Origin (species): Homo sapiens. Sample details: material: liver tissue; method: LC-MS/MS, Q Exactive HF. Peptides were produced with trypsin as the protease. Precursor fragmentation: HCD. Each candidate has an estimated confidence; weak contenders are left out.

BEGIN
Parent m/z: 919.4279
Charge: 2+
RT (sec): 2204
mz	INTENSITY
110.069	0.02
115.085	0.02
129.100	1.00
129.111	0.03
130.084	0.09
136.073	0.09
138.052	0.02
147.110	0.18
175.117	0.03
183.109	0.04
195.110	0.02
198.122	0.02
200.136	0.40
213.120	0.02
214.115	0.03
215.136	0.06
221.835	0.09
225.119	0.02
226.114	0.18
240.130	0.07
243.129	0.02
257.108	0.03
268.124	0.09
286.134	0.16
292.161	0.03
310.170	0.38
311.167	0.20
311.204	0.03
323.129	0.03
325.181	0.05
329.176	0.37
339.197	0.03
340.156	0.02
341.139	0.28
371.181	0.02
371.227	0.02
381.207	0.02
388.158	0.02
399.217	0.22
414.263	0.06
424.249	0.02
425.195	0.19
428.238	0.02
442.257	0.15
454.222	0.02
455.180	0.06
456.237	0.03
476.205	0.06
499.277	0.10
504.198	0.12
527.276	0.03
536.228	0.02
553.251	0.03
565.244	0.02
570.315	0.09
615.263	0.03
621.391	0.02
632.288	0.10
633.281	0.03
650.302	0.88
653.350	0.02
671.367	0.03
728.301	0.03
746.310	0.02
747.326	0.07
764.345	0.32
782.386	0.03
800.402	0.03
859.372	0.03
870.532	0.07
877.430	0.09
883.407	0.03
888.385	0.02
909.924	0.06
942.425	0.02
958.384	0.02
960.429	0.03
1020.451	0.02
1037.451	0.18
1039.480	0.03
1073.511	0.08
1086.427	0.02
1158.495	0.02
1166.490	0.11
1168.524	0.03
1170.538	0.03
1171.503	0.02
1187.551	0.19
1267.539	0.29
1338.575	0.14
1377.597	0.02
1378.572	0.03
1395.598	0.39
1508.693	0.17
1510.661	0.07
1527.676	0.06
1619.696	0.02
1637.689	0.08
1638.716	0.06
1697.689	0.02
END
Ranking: {"AKELGATEC[+57.0215]INPQDYK via the M+1 peak": 0.90}
Elemental formula: C78H125N21O28S
Monoisotopic mass: 1835.8724 Da
Matched intensity: 79%
Measured neutral mass: 1836.841 Da (M+1 peak)
Matched peaks:
129.100 y1-18
650.302 y5
200.136 b2
1395.598 y12
310.170 y2
329.176 b3
764.345 y6
1267.539 y10
341.139 internal PQD
311.167 b3-18
425.195 y3
1187.551 b11
147.110 y1
226.114 internal PQ
1037.451 y8
442.257 b4
1338.575 y11
504.198 internal PQDY
1166.490 y9
632.288 y5-18
499.277 b5
136.073 Imm-Y
877.430 y7
570.315 b6
130.084 y1-17
1073.511 b10
1510.661 b14-17
455.180 internal NPQD
1527.676 b14
414.263 a4
215.136 internal EL-28
909.924 p-18^2
325.181 internal INP
183.109 b2-17
292.161 y2-18
800.402 b8
883.407 y15^2
553.251 y4
633.281 y5-17
1378.572 y12-17
782.386 b8-18
671.367 b7
960.429 b9
536.228 y4-17
653.350 b7-18
942.425 b9-18
1619.696 y14-18
225.119 internal EL-18
1377.597 y12-18
388.158 internal C[+57.0215]IN
340.156 internal NPQ
243.129 internal EL
424.249 b4-18
198.122 internal PQ-28